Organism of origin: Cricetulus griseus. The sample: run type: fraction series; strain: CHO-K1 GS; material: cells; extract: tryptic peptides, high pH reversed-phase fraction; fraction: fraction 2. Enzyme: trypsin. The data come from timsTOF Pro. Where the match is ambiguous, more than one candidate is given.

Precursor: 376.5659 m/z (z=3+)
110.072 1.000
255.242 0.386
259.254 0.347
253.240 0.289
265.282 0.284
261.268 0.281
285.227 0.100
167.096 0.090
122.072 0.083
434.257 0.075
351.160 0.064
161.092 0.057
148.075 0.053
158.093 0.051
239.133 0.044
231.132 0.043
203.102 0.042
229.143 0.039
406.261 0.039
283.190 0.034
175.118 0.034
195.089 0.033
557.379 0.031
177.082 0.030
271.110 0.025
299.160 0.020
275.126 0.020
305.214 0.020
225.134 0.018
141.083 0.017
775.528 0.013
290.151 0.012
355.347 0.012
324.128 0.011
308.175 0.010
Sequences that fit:
  [TMTpro]-EHGLLVR: 90%
Modifications: a TMTpro tag on the N-terminus
Chemical formula: C44[13C]7H87N13[15N]2O13
Precursor error: -2.2 ppm
Intensity explained: 34%
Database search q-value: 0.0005
Residues the ladder does not order: G3-V6
Interpreted peaks: 175.12 (y1+) | 557.38 (y5+) | 434.26 (b1+) | 158.09 (y1-NH3+) | 406.26 (a1+) | 110.07 (H immonium) | 305.21 (intact tag)